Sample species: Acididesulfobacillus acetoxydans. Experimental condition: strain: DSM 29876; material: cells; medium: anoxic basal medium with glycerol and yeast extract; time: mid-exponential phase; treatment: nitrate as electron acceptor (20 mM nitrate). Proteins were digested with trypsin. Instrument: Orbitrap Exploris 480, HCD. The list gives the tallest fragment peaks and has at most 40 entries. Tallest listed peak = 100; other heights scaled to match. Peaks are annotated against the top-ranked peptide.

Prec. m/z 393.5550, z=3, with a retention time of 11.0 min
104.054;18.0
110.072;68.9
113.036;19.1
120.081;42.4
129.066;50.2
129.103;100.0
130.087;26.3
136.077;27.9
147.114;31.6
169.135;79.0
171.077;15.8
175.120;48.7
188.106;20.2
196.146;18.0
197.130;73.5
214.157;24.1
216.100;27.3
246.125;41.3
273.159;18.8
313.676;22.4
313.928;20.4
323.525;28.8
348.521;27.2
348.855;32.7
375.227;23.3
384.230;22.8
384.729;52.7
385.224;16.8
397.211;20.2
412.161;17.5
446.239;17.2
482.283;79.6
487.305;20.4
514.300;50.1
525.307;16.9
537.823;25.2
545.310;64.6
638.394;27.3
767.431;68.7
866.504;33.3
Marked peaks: y1-18 (129.103), y1-17 (130.087), imm Y (136.077), y1 (147.114), a2 (188.106), b2 (216.100), y3 (397.211), y8^2+ (482.283), y4 (525.307), y5 (638.394), y6 (767.431), y7 (866.504)
Candidates:
1. TNPVELKYSK (0.99)
Modified residues: none; Elemental formula: C53H87N13O17; Precursor error: +7.5 ppm; From protein: Glycine cleavage system H protein (gcvH, A0A8S0VYB5); Protein positions: 2-11; Observed mass: 1177.643 Da; Stretches of unproven order: T1-N2, Y8-S9